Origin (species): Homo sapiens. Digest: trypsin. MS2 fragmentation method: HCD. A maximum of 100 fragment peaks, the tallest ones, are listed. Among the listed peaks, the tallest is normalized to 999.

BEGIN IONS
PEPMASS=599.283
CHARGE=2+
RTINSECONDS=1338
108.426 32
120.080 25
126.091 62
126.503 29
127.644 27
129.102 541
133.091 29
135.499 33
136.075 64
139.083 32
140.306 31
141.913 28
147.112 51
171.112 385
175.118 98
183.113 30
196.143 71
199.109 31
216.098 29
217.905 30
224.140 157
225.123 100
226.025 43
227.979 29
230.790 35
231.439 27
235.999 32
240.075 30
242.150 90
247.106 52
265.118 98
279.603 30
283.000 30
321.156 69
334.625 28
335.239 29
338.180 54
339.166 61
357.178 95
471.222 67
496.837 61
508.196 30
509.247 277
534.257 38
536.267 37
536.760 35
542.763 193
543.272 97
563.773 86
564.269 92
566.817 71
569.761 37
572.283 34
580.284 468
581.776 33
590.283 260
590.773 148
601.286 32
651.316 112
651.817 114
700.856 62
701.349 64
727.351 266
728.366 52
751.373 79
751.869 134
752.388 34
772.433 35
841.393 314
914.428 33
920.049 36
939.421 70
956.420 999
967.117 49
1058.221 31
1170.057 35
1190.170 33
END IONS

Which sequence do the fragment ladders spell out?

Precursor record: m/z 599.283 | charge 2+ | neutral mass 1196.551 Da.

Reading from the C-terminal end, the y series starts at water plus a proton (19.018):
y1 175.118: +156.100 = R
y2 338.180: +163.062 = Y
y4 509.247: +171.067 = a gap that could be G + N
y5 580.284: +71.037 = A
y6 727.351: +147.067 = F
y7 841.393: +114.042 = N
y8 956.420: +115.027 = D
Subtracting the last y ion from MH+: 241.14 = a gap that could be L/I + Q

b ions: N-terminus first, starting mass one proton (1.007):
b2 242.150: +241.143 = a gap that could be L/I + Q
b3 357.178: +115.028 = D
b4 471.222: +114.044 = N

Together the steps give (241.143 Da)DNFA(171.067 Da)YR, with each open stretch written as its mass.

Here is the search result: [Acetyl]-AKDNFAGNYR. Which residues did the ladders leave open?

241.143 = [Acetyl]-AK (calculated 241.143)
171.067 = GN (calculated 171.064)
Its calculated mass is 1196.557 Da, and the precursor gives 1196.551.

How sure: confident
Assignments:
* 120.080 = immonium F
* 136.075 = immonium Y
* 175.118 = y1+
* 224.140 = b2-H2O+
* 225.123 = b2-NH3+
* 242.150 = b2+
* 321.156 = y2-NH3+
* 338.180 = y2+
* 339.166 = b3-H2O+
* 357.178 = b3+
* 471.222 = b4+
* 509.247 = y4+
* 542.763 = y9++
* 580.284 = y5+
* 590.283 = precursor-H2O++
* 590.773 = precursor-NH3++
* 727.351 = y6+
* 841.393 = y7+
* 956.420 = y8+